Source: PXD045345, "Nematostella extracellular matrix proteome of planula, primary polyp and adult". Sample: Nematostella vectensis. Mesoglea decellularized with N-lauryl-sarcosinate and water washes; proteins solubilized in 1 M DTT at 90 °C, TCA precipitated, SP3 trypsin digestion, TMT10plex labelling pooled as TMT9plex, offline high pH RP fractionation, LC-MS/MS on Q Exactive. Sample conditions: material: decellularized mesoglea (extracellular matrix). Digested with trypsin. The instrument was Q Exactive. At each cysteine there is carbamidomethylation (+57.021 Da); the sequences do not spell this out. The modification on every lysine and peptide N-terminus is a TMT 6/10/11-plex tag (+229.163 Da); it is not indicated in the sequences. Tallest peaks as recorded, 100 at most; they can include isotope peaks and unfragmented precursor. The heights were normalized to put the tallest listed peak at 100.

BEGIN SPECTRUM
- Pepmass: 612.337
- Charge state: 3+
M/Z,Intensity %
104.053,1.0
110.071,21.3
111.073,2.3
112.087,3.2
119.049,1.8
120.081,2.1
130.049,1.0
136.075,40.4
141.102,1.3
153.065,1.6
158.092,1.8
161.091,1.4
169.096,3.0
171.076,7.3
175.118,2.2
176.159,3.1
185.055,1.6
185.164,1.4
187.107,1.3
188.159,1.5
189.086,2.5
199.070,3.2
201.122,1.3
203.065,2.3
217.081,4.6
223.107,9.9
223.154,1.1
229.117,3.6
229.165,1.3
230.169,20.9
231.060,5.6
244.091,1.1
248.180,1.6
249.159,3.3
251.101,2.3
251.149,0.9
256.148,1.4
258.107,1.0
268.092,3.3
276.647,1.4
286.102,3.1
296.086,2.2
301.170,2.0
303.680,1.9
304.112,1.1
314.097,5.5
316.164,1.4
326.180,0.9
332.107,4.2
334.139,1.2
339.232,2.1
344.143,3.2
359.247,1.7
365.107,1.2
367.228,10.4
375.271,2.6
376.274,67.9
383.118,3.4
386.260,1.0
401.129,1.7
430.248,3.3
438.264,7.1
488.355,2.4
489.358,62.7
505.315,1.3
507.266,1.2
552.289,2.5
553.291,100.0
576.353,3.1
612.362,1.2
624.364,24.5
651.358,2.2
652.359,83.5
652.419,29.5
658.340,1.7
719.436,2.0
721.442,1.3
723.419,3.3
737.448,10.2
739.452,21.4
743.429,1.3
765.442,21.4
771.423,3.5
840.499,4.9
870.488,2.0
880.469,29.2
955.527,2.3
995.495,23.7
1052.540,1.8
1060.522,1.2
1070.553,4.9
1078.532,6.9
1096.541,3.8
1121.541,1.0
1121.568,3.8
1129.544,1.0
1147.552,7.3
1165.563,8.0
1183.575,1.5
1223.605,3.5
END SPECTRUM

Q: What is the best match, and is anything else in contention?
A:
1) HADVIDDTSYLK: very strong, 99%

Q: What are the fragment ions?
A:
  110.071 immonium H
  111.073 immonium H iso1
  136.075 immonium Y
  161.091 internal-TS-CO
  171.076 internal-TS-H2O
  189.086 internal-TS
  199.070 internal-DT-H2O
  201.122 internal-ID-CO
  203.065 internal-DD-CO
  217.081 internal-DT
  223.107 internal-SY-CO
  229.117 internal-ID
  230.169 intact tag
  231.060 internal-DD
  251.101 internal-SY
  286.102 internal-DTS-H2O
  304.112 internal-DTS
  314.097 internal-DDT-H2O
  332.107 internal-DDT
  339.232 a1
  344.143 internal-IDD
  359.247 y1-NH3
  367.228 b1
  376.274 y1
  438.264 b2
  489.358 y2
  553.291 b3
  624.364 a4
  652.359 b4
  652.419 y3
  721.442 y4-H2O
  737.448 a5
  739.452 y4
  765.442 b5
  840.499 y5
  880.469 b6
  955.527 y6
  995.495 b7
  1052.540 y7-H2O
  1070.553 y7
  1078.532 b8-H2O
  1096.541 b8
  1165.563 b9-H2O
  1183.575 b9

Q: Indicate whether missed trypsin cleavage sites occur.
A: None present.